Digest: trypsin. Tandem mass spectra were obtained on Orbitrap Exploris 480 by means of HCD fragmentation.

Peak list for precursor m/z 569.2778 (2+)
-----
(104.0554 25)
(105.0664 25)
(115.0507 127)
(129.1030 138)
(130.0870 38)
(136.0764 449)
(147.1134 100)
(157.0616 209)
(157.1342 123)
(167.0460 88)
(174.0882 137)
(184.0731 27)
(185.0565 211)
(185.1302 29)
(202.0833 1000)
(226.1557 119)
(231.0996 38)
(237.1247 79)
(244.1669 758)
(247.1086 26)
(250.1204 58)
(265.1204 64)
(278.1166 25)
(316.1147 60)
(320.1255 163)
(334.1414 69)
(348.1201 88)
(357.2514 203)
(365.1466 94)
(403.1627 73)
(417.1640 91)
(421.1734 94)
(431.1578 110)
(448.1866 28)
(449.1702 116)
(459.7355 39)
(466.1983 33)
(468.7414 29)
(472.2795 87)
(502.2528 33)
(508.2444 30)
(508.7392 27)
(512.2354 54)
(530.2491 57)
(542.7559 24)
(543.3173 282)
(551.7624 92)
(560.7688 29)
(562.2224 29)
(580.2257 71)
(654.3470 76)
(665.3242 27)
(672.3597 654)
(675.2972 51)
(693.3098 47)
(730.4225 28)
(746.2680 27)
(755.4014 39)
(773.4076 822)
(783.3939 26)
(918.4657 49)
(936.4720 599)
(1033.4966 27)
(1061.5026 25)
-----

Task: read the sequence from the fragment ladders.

The neutral mass calculated from the precursor m/z 569.2778 and charge 2+ is 1136.541 Da.

y series read C-terminus first; origin at water plus a proton (19.018):
y1 147.1134: +128.0956 = K
y2 244.1669: +97.0535 = P
y3 357.2514: +113.0845 = L/I
y4 472.2795: +115.0281 = D
y5 543.3173: +71.0378 = A
y6 672.3597: +129.0424 = E
y7 773.4076: +101.0479 = T
y8 936.4720: +163.0644 = Y
Delta (MH+ - last y): 201.08 = a gap (could be N + S, in either order)

From the N-terminus, the b series, with one proton (1.007) as its origin:
b2 202.0833: +201.0760 = a gap (could be N + S, in either order)
b3 365.1466: +163.0633 = Y
b4 466.1983: +101.0517 = T

Together the steps give <gap 201.0760>YTEADLPK, with each open stretch written as its mass. I and L are not distinguished.

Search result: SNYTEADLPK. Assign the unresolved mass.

201.0760 = SN (calculated 201.075)
Whole peptide: calculated 1136.535 Da, measured 1136.541.

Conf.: 99%
Identified fragments:
147.11: y1
244.17: y2
357.25: y3
472.28: y4
543.32: y5
672.36: y6
773.41: y7
936.47: y8
468.74: y8^2
202.08: b2
365.15: b3
466.20: b4
129.10: y1-18
130.09: y1-17
226.16: y2-18
654.35: y6-18
755.40: y7-18
918.47: y8-18
459.74: y8-18^2
1033.50: y9-17
184.07: b2-18
185.06: b2-17
348.12: b3-17
448.19: b4-18
449.17: b4-17
174.09: a2
560.77: p-17^2
231.10: int TE
237.12: int YT-28
247.11: int YT-18
250.12: int NY-28
265.12: int YT
278.12: int NY
316.11: int EAD
417.16: int TEAD
136.08: imm Y